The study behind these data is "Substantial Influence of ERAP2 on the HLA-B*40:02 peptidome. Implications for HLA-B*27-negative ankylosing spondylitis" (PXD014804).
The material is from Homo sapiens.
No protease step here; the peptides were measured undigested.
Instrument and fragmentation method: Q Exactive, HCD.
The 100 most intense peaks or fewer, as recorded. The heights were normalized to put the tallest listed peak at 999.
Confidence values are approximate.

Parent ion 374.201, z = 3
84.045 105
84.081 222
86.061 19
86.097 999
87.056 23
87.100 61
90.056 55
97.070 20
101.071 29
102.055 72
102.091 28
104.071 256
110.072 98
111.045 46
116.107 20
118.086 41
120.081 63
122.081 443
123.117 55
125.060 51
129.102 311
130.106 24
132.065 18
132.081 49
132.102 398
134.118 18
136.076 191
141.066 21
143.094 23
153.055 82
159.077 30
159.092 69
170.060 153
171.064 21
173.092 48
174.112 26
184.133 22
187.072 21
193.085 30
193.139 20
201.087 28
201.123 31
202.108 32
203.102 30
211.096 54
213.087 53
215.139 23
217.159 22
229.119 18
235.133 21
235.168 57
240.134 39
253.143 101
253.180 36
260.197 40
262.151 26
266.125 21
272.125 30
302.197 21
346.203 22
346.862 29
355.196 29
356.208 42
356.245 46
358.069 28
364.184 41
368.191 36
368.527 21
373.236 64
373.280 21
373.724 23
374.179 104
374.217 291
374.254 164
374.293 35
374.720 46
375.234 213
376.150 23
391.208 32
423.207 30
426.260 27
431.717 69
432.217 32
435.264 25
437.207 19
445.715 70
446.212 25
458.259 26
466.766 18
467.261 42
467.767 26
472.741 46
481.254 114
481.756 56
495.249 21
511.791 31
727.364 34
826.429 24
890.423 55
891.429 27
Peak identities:
132.102: y1
727.364: b6
364.184: b6²⁺
890.423: b7
445.715: b7²⁺
495.249: b8²⁺
240.134: b2-H2O
437.207: b7-NH3²⁺
355.196: int. KEP
376.150: int. PDY
84.045: immonium E-H2O
84.081: immonium K-NH3
86.097: immonium L/I
102.055: immonium E
136.076: immonium Y
87.100: immonium L/I iso1
891.429: b7 iso1
Possible peptides:
  KEKEPDYVL - highly likely, 85%
Modified residues: none; Formula: C51H81N11O17; Bonds covered: 3 of 8; Source protein: Double-stranded RNA-binding protein Staufen homolog 2 (STAU2, Q9NUL3); Position in protein: 320-328; Species: Homo sapiens; Observed mass: 1119.581 Da